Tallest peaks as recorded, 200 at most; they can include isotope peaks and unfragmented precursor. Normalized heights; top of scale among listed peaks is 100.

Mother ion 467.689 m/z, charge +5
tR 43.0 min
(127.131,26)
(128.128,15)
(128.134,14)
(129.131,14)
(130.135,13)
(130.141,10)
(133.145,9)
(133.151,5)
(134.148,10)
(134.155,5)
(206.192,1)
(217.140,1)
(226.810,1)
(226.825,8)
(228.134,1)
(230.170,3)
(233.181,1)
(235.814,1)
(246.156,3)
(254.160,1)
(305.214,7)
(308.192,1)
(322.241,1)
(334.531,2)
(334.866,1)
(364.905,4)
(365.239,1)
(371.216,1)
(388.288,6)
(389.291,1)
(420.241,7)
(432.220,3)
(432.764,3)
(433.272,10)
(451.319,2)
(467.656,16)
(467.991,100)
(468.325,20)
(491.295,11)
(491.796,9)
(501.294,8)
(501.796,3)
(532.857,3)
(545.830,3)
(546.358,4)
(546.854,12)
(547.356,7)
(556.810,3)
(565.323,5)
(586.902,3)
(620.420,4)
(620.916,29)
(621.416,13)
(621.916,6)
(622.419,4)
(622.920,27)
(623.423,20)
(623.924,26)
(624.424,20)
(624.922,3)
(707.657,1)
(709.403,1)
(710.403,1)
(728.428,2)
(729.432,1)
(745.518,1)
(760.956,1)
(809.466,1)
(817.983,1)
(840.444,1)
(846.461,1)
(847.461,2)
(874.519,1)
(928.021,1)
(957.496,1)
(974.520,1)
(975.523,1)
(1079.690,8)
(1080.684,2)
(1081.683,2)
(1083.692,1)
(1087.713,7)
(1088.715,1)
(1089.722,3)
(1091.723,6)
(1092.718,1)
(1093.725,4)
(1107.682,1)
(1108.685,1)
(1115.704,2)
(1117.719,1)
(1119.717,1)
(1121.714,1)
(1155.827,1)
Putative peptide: [TMTpro]-QLNK[TMTpro]LQHK[TMTpro]GEAR
Confidence: secure, 99%
PTMs: a TMTpro tag on the N-terminus, a TMTpro tag on K4 and a TMTpro tag on K8 | Elemental formula: C84[13C]21H179N25[15N]6O27 | Theoretical neutral mass: 2333.4113 Da | Bonds covered: 8 of 11 | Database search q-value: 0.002 | Observed mass: 2333.409 Da | Residues whose order the peaks leave open: N3-K4, G9-E10, A11-R12
What each peak is: 246.156 = y2 | 432.220 = y4 | 432.764 = y5++ | 501.294 = y6++ | 334.531 = y6+++ | 565.323 = y7++ | 433.272 = b1 | 546.358 = b2 | 546.854 = b4++ | 556.810 = y7-NH3++ | 305.214 = tag ion | 127.131 = tag reporter | 128.128 = tag reporter | 128.134 = tag reporter | 129.131 = tag reporter | 130.135 = tag reporter | 130.141 = tag reporter | 133.145 = tag reporter | 133.151 = tag reporter | 134.148 = tag reporter | 134.155 = tag reporter | 334.866 = y6+++ 13C | 501.796 = y6++ 13C | 547.356 = b4++ 13C

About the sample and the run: Enzyme used for proteolysis: trypsin. Measurements were performed with Orbitrap Fusion Lumos as the instrument.